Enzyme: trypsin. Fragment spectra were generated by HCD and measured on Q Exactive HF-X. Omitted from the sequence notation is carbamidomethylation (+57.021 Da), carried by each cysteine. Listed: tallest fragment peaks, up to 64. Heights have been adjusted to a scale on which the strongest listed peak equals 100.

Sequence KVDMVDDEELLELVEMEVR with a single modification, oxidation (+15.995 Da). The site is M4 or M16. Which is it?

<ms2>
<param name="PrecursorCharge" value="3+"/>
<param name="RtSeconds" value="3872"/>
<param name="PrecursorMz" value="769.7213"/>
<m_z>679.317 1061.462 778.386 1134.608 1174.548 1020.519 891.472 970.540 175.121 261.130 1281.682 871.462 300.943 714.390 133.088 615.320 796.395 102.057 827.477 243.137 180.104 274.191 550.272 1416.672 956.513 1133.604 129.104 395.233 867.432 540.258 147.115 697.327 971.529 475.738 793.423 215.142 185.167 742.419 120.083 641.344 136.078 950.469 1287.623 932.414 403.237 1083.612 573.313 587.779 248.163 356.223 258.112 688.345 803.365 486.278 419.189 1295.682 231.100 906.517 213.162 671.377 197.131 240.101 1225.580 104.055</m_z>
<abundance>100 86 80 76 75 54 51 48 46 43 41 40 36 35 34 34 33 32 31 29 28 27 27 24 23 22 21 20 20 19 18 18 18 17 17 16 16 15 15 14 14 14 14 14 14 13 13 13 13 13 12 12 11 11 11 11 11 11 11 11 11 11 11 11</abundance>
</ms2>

With the modification at M16, the peptide reads KVDMVDDEELLELVEM[Oxidation]EVR. Modification at M16 explains y(5) at 679.317, y(6) at 778.386 and b(9) at 1061.462; modification at M4 does not.

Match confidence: almost certain, 99%
Peak assignments:
* 102.057 = immonium E
* 104.055 = immonium M
* 175.121 = y(1)
* 185.167 = internal LV-CO
* 213.162 = internal LV
* 215.142 = internal EL-CO
* 243.137 = internal EL
* 274.191 = y(2)
* 356.223 = internal ELL
* 403.237 = y(3)
* 550.272 = y(4)
* 573.313 = b(5)
* 587.779 = b(10)++
* 615.320 = y(5)-CH4SO
* 679.317 = y(5)
* 688.345 = b(6)
* 714.390 = y(6)-CH4SO
* 778.386 = y(6)
* 803.365 = b(7)
* 827.477 = y(7)-CH4SO
* 891.472 = y(7)
* 932.414 = b(8)
* 956.513 = y(8)-CH4SO
* 1020.519 = y(8)
* 1061.462 = b(9)
* 1133.604 = y(9)
* 1174.548 = b(10)
* 1287.623 = b(11)
* 1416.672 = b(12)